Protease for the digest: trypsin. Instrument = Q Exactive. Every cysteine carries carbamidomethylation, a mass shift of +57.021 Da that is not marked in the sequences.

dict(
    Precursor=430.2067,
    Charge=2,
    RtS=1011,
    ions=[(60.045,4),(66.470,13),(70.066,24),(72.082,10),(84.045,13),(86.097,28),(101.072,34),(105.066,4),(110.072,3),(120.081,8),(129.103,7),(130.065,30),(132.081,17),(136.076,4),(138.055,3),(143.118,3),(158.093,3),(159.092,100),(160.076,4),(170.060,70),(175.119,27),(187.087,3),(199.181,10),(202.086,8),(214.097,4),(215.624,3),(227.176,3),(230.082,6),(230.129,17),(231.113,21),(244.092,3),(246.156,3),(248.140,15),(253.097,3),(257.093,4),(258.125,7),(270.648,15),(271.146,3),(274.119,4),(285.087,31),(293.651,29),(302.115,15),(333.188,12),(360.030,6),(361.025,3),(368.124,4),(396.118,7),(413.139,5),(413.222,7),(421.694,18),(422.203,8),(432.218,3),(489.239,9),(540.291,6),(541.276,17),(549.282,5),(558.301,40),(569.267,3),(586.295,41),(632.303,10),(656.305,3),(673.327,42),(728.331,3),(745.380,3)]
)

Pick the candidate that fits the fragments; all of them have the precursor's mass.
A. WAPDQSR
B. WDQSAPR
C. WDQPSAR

Select C (WDQPSAR). Matching the b and y ions to the spectrum gives 3 for A, 5 for B and 7 for C.

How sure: very strong
Assignments:
60.05: Imm-S
70.07: Imm-P
84.05: Imm-Q-NH3
101.07: Imm-Q
158.09: y1-NH3
159.09: Imm-W
175.12: y1
215.62: y4++
246.16: y2
270.65: y5-H2O++
274.12: a2
302.12: b2
333.19: y3
421.69: precursor-NH3++
540.29: y5-H2O
541.28: y5-NH3
558.30: y5
656.31: y6-NH3
673.33: y6